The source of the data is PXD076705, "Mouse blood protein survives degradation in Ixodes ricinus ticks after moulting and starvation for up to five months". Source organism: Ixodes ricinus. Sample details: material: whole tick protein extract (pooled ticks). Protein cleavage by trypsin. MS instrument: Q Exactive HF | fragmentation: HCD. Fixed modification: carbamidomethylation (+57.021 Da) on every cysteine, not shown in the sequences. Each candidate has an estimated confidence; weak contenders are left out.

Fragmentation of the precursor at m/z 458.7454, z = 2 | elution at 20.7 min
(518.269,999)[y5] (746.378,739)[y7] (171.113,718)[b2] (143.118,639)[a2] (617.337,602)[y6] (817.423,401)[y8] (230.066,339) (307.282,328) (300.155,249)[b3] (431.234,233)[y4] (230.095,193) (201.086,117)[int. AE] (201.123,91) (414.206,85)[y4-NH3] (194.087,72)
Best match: VAEVSGQAR - 99%
Modifications: none | Elemental formula: C37H65N13O14 | Observed mass: 915.476 Da